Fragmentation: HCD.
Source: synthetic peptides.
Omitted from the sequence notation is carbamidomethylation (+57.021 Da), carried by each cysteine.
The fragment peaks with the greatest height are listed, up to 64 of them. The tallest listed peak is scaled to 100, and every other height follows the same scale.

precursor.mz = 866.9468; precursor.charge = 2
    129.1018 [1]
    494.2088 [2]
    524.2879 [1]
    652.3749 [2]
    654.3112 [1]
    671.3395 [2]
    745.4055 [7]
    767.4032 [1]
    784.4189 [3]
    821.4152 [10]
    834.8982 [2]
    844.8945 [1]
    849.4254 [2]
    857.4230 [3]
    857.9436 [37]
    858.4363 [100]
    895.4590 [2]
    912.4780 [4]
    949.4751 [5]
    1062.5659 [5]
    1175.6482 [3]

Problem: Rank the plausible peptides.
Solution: QDGEKLLQPAESVYR
How sure: 99%
Other possibilities: none found

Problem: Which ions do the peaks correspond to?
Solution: y_4 524.29 | y_7 821.42 | y_8 949.48 | y_9 1062.57 | y_10 1175.65 | y_11++ 652.37 | y_13++ 745.41 | b_6 671.34 | b_7 784.42 | b_8 912.48 | b_6-NH3 654.31 | b_7-NH3 767.40 | b_8-NH3 895.46 | p-H2O++ 857.94 | p-NH3++ 858.44

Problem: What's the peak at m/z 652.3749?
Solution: The identity of the m/z 652.3749 peak is y_11++: the last 11 residues (KLLQPAESVYR), charge 2+.

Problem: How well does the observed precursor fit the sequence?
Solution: Expected m/z 866.9469; deviation -0.1 ppm.